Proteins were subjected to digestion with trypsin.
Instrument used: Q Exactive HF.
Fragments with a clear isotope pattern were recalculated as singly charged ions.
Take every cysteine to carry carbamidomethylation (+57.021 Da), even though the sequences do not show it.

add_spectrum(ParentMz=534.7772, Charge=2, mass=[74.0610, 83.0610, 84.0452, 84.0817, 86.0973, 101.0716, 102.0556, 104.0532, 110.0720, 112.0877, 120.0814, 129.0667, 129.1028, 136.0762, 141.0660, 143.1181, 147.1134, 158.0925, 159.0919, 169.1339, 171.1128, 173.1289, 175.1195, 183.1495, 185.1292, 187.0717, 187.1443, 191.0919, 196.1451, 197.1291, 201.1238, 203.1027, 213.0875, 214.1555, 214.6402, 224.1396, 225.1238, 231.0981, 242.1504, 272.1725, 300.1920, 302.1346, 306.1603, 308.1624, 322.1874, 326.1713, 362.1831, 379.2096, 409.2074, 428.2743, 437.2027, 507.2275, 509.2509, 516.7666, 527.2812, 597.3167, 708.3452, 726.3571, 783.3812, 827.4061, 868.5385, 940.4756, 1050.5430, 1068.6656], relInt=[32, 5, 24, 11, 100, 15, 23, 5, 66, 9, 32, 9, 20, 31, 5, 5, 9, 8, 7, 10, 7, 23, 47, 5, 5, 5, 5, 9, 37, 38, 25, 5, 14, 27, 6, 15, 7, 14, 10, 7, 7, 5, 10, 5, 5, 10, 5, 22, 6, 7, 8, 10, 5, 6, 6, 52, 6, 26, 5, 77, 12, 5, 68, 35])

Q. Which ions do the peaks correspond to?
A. 175.12 y1, 322.19 y2, 379.21 y3, 597.32 y5, 726.36 y6, 827.41 y7, 242.15 b2, 158.09 y1-NH3, 362.18 y3-NH3, 509.25 y4-NH3, 708.35 y6-H2O, 224.14 b2-H2O, 225.12 b2-NH3, 326.17 b3-NH3, 101.07 a1, 214.16 a2, 203.10 internal-TE-CO, 213.09 internal-TE-H2O, 231.10 internal-TE, 302.13 internal-TEA, 74.06 immonium T, 84.05 immonium E-H2O, 86.10 immonium L/I, 102.06 immonium E, 112.09 immonium R-NH3, 120.08 immonium F

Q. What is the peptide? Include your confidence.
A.
  QLTEAFGFR | confident

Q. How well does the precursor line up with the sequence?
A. Calculation gives m/z 534.7773, hence an error of -0.1 ppm.

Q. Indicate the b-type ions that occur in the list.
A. b2.